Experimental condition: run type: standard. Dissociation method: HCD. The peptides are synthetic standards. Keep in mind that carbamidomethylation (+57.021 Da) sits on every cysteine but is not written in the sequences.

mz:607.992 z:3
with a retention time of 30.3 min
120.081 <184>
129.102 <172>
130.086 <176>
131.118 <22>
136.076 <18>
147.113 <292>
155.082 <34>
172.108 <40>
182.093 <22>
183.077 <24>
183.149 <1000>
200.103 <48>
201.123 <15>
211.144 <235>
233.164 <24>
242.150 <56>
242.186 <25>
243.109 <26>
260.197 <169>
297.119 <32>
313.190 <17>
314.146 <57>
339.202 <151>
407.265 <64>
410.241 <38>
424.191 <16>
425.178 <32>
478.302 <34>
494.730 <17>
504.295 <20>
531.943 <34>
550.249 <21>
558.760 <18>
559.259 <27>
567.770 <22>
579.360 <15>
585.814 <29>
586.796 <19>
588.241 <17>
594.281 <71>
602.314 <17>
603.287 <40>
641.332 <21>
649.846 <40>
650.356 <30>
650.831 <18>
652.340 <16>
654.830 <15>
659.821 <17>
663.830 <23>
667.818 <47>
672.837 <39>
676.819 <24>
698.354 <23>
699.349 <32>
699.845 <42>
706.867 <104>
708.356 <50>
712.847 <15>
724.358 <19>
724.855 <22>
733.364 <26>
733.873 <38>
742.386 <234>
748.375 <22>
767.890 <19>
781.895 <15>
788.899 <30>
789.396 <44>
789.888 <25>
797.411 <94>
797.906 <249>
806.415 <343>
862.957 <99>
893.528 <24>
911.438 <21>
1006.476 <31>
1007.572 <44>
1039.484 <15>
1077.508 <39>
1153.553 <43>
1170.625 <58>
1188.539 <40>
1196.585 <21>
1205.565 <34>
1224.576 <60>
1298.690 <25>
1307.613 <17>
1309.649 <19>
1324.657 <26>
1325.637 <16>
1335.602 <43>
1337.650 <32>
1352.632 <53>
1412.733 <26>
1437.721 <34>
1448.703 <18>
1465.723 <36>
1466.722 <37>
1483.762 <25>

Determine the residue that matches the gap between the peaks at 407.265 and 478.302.
The spacing comes out at 71.037. That corresponds to alanine (A), residue mass 71.037.

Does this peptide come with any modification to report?
The answer is no.

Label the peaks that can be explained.
147.11	y1 +K
260.20	y2 +I
407.27	y3 +F
478.30	y4 +A
893.53	y8
1007.57	y9 +N
1170.63	y10 +Y
585.81	y10^2
1298.69	y11 +Q
649.85	y11^2
1412.73	y12 +N
706.87	y12^2
1483.76	y13 +A
742.39	y13^2
806.42	y14^2 +Q
862.96	y15^2 +I
211.14	b2 +PI
339.20	b3 +Q
410.24	b4 +A
652.34	b6 +NQ
586.80	b10^2
672.84	b12^2 +AT
708.36	b13^2 +A
781.90	b14^2 +F
129.10	y1-H2O
130.09	y1-NH3
242.19	y2-H2O
641.33	y11-NH3^2
698.35	y12-NH3^2
733.87	y13-NH3^2
797.41	y14-H2O^2
797.91	y14-NH3^2
911.44	b8-H2O
663.83	b12-H2O^2
699.35	b13-H2O^2
699.85	b13-NH3^2
183.15	a2
602.31	precursor-NH3^3
172.11	QA-CO internal
200.10	QA internal
242.15	IQ internal
243.11	NQ internal
314.15	QAN internal
120.08	immonium F
136.08	immonium Y

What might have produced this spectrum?
#1 PIQANQYNSRATAFIK: near certain, 99%

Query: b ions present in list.
b2, b3, b4, b6, b10, b12, b13 and b14.

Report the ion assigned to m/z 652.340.
What appears at m/z 652.340 is b6, namely the first 6 residues (PIQANQ), charge 1+.

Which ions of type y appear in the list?
y1, y2, y3, y4, y8, y9, y10, y11, y12, y13, y14 and y15.

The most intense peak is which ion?
m/z 183.149 = a2; the first 2 residues (PI), charge 1+, minus CO.